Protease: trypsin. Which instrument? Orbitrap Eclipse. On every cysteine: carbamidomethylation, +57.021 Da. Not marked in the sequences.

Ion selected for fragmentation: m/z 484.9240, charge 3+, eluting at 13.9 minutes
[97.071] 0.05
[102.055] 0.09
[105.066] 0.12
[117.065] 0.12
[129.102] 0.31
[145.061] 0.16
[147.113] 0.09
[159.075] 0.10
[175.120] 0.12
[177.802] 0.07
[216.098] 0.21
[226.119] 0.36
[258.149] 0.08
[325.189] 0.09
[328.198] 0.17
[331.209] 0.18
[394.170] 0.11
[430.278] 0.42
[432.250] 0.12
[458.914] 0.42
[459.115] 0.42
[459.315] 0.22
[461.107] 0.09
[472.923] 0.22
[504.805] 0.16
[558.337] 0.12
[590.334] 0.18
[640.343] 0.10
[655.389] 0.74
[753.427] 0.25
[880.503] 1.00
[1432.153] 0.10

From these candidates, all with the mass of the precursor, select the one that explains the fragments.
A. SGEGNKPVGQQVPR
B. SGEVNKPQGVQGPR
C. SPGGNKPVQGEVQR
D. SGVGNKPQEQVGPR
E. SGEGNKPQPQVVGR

Answer: E (SGEGNKPQPQVVGR).

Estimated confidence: confident, 99%
Assigned peaks:
880.503: y8
655.389: y6
430.278: y4
226.119: internal PQ
331.209: y3
590.334: y11^2
328.198: y6^2
504.805: y9^2
145.061: b2
175.120: y1
117.065: a2
558.337: y5
102.055: immonium E
325.189: internal PQV